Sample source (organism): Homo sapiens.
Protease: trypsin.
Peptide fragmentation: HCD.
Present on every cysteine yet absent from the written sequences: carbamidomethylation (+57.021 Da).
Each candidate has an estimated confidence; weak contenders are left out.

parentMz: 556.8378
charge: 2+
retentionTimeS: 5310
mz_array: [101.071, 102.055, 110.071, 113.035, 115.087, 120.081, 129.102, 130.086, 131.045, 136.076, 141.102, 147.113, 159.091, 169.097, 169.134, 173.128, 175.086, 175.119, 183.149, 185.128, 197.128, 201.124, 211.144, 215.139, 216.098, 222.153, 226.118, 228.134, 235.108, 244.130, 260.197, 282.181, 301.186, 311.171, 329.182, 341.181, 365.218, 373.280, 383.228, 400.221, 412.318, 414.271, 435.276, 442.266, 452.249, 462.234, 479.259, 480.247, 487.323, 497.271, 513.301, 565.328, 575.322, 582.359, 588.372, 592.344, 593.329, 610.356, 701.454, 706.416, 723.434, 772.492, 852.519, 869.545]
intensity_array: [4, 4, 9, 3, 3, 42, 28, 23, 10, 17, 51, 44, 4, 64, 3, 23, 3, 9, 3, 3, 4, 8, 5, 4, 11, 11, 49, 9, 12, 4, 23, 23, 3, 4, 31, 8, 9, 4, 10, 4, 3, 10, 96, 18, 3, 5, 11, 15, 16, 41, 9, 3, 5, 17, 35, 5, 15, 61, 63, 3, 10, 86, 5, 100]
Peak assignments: 129.102 [y1-H2O] | 130.086 [y1-NH3] | 131.045 [b1] | 141.102 [int(PA-CO)] | 147.113 [y1] | 169.097 [int(PA)] | 183.149 [int(LP-CO)] | 185.128 [int(AL)] | 197.128 [int(LT-H2O)] | 211.144 [int(LP)] | 215.139 [int(LT)] | 216.098 [int(TN)] | 226.118 [b2-H2O] | 228.134 [int(NI)] | 244.130 [b2] | 260.197 [y2] | 282.181 [int(LPA)] | 311.171 [int(LTN-H2O)] | 329.182 [int(LTN)] | 341.181 [b3] | 373.280 [y3] | 383.228 [int(PALT)] | 400.221 [int(ALTN)] | 435.276 [y8 2+] | 442.266 [int(LTNI)] | 487.323 [y4] | 497.271 [int(PALTN)] | 588.372 [y5] | 610.356 [int(PALTNI)] | 701.454 [y6] | 772.492 [y7] | 852.519 [y8-NH3] | 869.545 [y8]
Matches: {"[+43.0058]-SLPALTNIIK": "99%"}
Mods: carbamylation on the N-terminus
Chemical formula: C50H89N13O15
Theoretical neutral mass: 1111.6601 Da
Matched intensity: 77%
Bonds covered: 9 of 9
From protein: Phenylalanine-4-hydroxylase (PAH, P00439)
Location: 87-96
Organism: Homo sapiens
Observed mass: 1111.661 Da
Stretches of unproven order: none